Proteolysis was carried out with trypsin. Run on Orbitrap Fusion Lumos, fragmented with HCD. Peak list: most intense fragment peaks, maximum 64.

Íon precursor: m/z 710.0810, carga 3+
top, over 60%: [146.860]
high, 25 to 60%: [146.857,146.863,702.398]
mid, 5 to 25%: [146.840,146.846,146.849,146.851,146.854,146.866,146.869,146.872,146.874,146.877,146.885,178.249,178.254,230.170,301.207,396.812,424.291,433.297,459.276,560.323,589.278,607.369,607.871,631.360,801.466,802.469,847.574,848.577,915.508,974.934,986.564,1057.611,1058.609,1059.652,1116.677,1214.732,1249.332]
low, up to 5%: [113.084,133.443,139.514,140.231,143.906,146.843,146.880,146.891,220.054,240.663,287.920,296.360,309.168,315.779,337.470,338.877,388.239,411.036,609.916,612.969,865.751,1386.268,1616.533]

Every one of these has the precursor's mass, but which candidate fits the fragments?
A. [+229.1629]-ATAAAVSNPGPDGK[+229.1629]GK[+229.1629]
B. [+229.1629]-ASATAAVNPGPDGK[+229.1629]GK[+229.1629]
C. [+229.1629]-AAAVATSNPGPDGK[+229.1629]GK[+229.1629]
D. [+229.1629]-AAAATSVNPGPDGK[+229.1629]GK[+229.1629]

Answer: B
Matches among the b and y ions: 9 for A, 14 for B, 9 for C and 10 for D.

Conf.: 0.99
Identified fragments:
y2+ 433.30
y4+ 847.57
y4++ 424.29
y6+ 1059.65
y7+ 1116.68
y8++ 607.37
b1+ 301.21
b2+ 388.24
b3+ 459.28
b4+ 560.32
b5+ 631.36
b6+ 702.40
b7+ 801.47
b8+ 915.51
cleaved tag 230.17